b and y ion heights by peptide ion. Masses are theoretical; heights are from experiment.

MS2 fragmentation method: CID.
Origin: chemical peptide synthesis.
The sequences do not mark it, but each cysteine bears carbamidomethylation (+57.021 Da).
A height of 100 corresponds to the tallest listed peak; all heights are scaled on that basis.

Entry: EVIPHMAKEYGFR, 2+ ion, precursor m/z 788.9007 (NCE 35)
229.12 1 b_2
322.19 1 y_2
342.20 2 b_3
354.18 1 b_6++
379.21 1 y_3
400.21 1 y_6++
439.26 1 b_4
501.25 1 y_8++
518.27 1 b_9++
542.27 7 y_4
569.78 10 y_9++
576.31 1 b_5
618.30 100 y_10++
671.31 3 y_5
674.85 13 y_11++
701.84 1 b_12++
707.35 3 b_6
724.38 6 y_12++
778.39 1 b_7
799.41 3 y_6
870.45 9 y_7
906.49 1 b_8
1001.49 10 y_8
1035.53 2 b_9
1138.55 3 y_9
1198.59 1 b_10
1235.60 17 y_10
1255.61 1 b_11
1348.68 1 y_11
1402.68 1 b_12
1447.75 1 y_12

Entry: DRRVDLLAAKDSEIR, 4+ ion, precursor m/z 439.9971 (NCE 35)
143.42 2 b_3+++
175.12 20 y_1
176.44 2 b_4+++
209.13 2 y_3++
214.62 3 b_3++
249.80 3 y_6+++
252.48 2 b_6+++
252.64 2 y_4++
264.16 9 b_4++
272.14 6 b_2
273.48 4 y_7+++
288.20 39 y_2
290.17 3 b_7+++
297.16 1 y_8+++
310.16 3 y_5++
321.67 65 b_5++
334.86 2 y_9+++
337.53 4 b_9+++
372.55 11 y_10+++
374.20 26 y_6++
378.21 9 b_6++
380.23 16 b_10+++
409.72 22 y_7++
417.25 27 y_3
418.57 46 b_11+++
428.24 39 b_3
434.75 1 b_7++
445.24 40 y_8++
447.58 4 b_12+++
470.27 34 b_8++
490.60 8 b_13+++
501.78 51 y_9++
504.28 40 y_4
505.79 67 b_9++
527.30 5 b_4
528.29 5 b_14+++
547.98 6 y_14+++
558.32 100 y_10++
569.84 32 b_10++
615.84 15 y_11++
619.30 59 y_5
627.35 4 b_11++
642.33 4 b_5
665.37 3 y_12++
735.39 2 b_13++
743.42 1 y_13++
747.40 5 y_6
755.42 1 b_6
818.44 1 y_7
821.47 1 y_14++
868.50 1 b_7
889.47 1 y_8
939.54 1 b_8
1002.56 1 y_9

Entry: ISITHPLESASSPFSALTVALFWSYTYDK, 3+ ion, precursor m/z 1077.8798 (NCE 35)
314.21 1 b_3
425.20 13 y_3
446.25 1 b_8++
525.28 1 b_10++
526.25 19 y_4
552.31 2 b_5
568.80 1 b_11++
611.79 1 y_9++
612.32 1 b_12++
647.31 1 y_10++
649.37 1 b_6
660.84 1 b_13++
689.31 58 y_5
734.38 1 b_14++
762.45 1 b_7
776.35 69 y_6
803.91 2 y_13++
839.43 2 y_14++
882.95 3 y_15++
891.49 4 b_8
920.48 10 b_18++
956.48 4 y_16++
962.43 100 y_7
970.01 21 b_19++
978.53 9 b_9
1005.01 6 y_17++
1048.52 9 y_18++
1049.56 6 b_10
1062.07 23 b_21++
1109.49 87 y_8
1136.59 14 b_11
1171.07 4 y_21++
1222.58 45 y_9
1223.63 32 b_12
1292.14 1 y_23++
1293.61 52 y_10
1320.68 2 b_13
1392.68 14 y_11
1404.22 7 b_26++
1409.19 2 y_25++
1459.72 1 y_26++
1467.75 7 b_14
1493.73 12 y_12
1554.78 1 b_15
1606.82 2 y_13
1625.82 4 b_16
1677.85 1 y_14
1738.90 2 b_17
1764.88 1 y_15
1839.95 1 b_18
1911.95 2 y_16
1939.02 4 b_19

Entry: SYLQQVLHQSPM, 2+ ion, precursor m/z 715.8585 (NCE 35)
247.11 32 y_2
251.10 2 b_2
334.14 3 y_3
364.19 2 b_3
406.21 1 y_7++
462.20 3 y_4
470.24 1 y_8++
485.26 1 b_8++
492.25 2 b_4
534.27 2 y_9++
549.29 2 b_9++
590.81 5 y_10++
592.81 7 b_10++
599.26 16 y_5
620.30 4 b_5
641.33 13 b_11++
672.34 1 y_11++
719.37 1 b_6
811.41 6 y_7
832.46 9 b_7
939.47 6 y_8
969.52 7 b_8
1067.53 3 y_9
1097.57 6 b_9
1180.61 1 y_10
1184.61 100 b_10
1281.66 1 b_11

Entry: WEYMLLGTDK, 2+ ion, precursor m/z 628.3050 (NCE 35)
262.14 3 y_2
267.15 1 y_5++
316.13 33 b_2
363.19 3 y_3
389.21 1 y_7++
420.21 20 y_4
479.19 13 b_3
533.29 17 y_5
535.27 1 y_9++
610.23 25 b_4
646.38 15 y_6
723.32 9 b_5
777.42 24 y_7
836.40 14 b_6
893.42 4 b_7
940.48 100 y_8
994.47 2 b_8
1069.52 7 y_9
1109.50 4 b_9

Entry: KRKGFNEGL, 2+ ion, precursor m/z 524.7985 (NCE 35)
189.12 4 y_2
235.66 2 b_4++
285.20 8 b_2
309.20 2 b_5++
318.17 3 y_3
366.22 8 b_6++
413.30 25 b_3
430.74 100 b_7++
432.21 8 y_4
459.25 75 b_8++
460.75 9 y_8++
470.32 6 b_4
579.28 1 y_5
617.39 6 b_5
636.30 2 y_6
731.43 16 b_6
764.39 13 y_7
860.47 5 b_7
917.50 1 b_8
920.49 8 y_8

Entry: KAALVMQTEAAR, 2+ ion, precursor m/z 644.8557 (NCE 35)
200.14 1 b_2
246.16 1 y_2
271.18 5 b_3
317.19 8 y_3
338.17 1 y_6++
384.26 14 b_4
422.24 3 b_8++
446.24 6 y_4
453.23 1 y_8++
483.33 26 b_5
522.28 1 b_10++
545.29 3 y_10++
547.28 20 y_5
580.81 4 y_11++
614.37 12 b_6
675.34 26 y_6
742.43 8 b_7
806.38 100 y_7
843.48 4 b_8
905.45 62 y_8
972.52 8 b_9
1018.53 22 y_9
1043.56 3 b_10
1089.57 26 y_10
1114.59 6 b_11
1160.61 33 y_11

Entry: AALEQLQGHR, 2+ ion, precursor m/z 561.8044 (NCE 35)
175.12 14 y_1
256.17 11 b_3
305.67 2 y_5++
312.18 16 y_2
369.20 86 y_3
385.21 14 b_4
434.23 22 y_7++
474.75 3 b_9++
490.77 100 y_8++
497.26 67 y_4
513.27 15 b_5
526.29 28 y_9++
610.34 53 y_5
626.35 20 b_6
738.40 74 y_6
754.41 13 b_7
811.43 6 b_8
867.44 44 y_7
948.49 26 b_9
980.53 8 y_8

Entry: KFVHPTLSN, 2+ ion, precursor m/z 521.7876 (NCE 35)
220.09 12 y_2
276.17 2 b_2
305.18 1 b_5++
333.18 6 y_3
334.67 1 y_6++
355.70 2 b_6++
375.24 12 b_3
384.21 2 y_7++
412.24 8 b_7++
434.22 4 y_4
455.76 39 b_8++
512.30 100 b_4
531.28 78 y_5
609.35 3 b_5
668.34 21 y_6
710.40 8 b_6
767.40 6 y_7
823.48 28 b_7
910.51 16 b_8
914.47 20 y_8

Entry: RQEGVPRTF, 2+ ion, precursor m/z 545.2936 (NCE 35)
166.09 4 y_1
267.13 10 y_2
285.17 10 b_2
310.18 4 y_5++
412.23 77 b_7++
414.21 53 b_3
423.24 1 y_3
462.75 38 b_8++
467.24 8 y_8++
471.23 15 b_4
520.29 22 y_4
570.30 100 b_5
619.36 2 y_5
667.35 4 b_6
676.38 67 y_6
805.42 17 y_7
823.45 1 b_7
924.50 1 b_8
933.48 38 y_8

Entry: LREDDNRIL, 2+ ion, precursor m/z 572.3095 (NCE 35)
245.19 1 y_2
258.17 1 y_4++
270.19 2 b_2
315.15 1 b_5++
372.17 1 b_6++
373.20 1 y_6++
399.24 2 b_3
401.29 1 y_3
437.72 1 y_7++
450.22 23 b_7++
506.76 11 b_8++
514.26 28 b_4
515.33 100 y_4
515.77 100 y_8++
629.29 69 b_5
630.36 36 y_5
743.33 2 b_6
745.38 3 y_6
874.43 5 y_7
899.43 1 b_7
1012.52 1 b_8

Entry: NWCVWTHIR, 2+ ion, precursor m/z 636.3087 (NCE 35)
288.20 4 y_2
301.13 13 b_2
406.23 1 y_6++
425.26 10 y_3
461.16 28 b_3
486.25 13 y_7++
492.71 1 b_7++
526.31 27 y_4
549.25 1 b_8++
560.23 10 b_4
579.29 17 y_8++
712.39 100 y_5
746.31 5 b_5
811.46 31 y_6
847.36 2 b_6
971.49 49 y_7
984.41 4 b_7
1097.50 6 b_8
1157.57 1 y_8

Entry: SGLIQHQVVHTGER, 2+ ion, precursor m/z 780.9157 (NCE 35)
258.14 11 b_3
304.16 2 y_2
361.18 14 y_3
371.23 10 b_4
382.71 1 b_7++
399.22 1 y_7++
432.24 2 b_8++
462.23 39 y_4
463.25 12 y_8++
499.29 5 b_5
531.78 27 y_9++
550.30 1 b_10++
595.80 9 y_10++
599.29 96 y_5
629.34 1 b_12++
636.35 32 b_6
652.35 35 y_11++
693.86 3 b_13++
698.36 68 y_6
708.89 11 y_12++
737.40 10 y_13++
764.40 47 b_7
797.43 56 y_7
863.47 48 b_8
925.48 85 y_8
962.54 53 b_9
1062.54 100 y_9
1099.60 29 b_10
1190.60 33 y_10
1200.65 10 b_11
1257.67 1 b_12
1303.69 4 y_11
1386.71 13 b_13
1416.77 1 y_12

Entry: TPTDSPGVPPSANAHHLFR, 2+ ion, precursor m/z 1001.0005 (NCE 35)
322.19 1 y_2
415.18 3 b_4
435.27 1 y_3
502.21 3 b_5
572.33 3 y_4
575.30 1 y_10++
599.27 1 b_6
623.83 16 y_11++
656.29 1 b_7
673.36 1 y_12++
701.87 2 y_13++
709.39 4 y_5
755.36 18 b_8
780.43 2 y_6
793.91 26 y_15++
840.41 1 b_17++
894.47 3 y_7
950.48 1 y_18++
965.51 2 y_8
1052.54 1 y_9
1107.53 1 b_12
1149.59 4 y_10
1221.57 1 b_13
1246.64 100 y_11
1292.61 1 b_14
1345.71 2 y_12
1402.73 1 y_13
1499.79 5 y_14
1566.73 1 b_16
1586.82 3 y_15
1701.85 1 y_16
1826.88 1 b_18